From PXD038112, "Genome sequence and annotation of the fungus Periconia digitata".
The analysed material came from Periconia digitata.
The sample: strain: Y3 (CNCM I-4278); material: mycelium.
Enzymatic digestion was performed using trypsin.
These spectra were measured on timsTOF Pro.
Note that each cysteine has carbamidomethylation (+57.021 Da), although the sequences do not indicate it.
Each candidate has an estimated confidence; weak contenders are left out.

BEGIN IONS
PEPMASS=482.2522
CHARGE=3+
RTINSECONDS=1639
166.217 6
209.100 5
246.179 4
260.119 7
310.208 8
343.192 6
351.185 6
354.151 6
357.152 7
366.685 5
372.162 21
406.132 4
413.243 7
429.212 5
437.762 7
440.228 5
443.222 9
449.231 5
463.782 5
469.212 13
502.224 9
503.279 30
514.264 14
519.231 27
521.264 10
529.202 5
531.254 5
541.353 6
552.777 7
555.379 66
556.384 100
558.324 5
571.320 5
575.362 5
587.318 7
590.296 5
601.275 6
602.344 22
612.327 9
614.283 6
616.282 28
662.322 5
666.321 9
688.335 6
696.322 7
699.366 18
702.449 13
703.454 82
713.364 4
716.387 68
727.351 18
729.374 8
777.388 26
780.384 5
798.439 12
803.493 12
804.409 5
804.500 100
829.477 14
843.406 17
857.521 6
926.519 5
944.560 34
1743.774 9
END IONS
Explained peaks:
y4+	503.279
y5+	602.344
y6+	716.387
y7+	829.477
y8+	926.519
b3+	372.162
b4+	519.231
b4++	260.119
b5+	616.282
b6+	729.374
b7+	843.406
y6-NH3+	699.366
b3-H2O+	354.151
Proposed sequence: YAHFPINVNIEK
Estimated probability: 99%
Precursor mass error: -11.3 ppm; Matched intensity: 27%; Cleavages seen: 6 of 11; Source protein: Large ribosomal subunit protein uL6 alpha-beta domain-containing protein (PDIGIT_LOCUS110, A0A9W4XJ65); Position in protein: 94-105; Organism: Periconia digitata; Stretches of unproven order: Y1-H3, N9-K12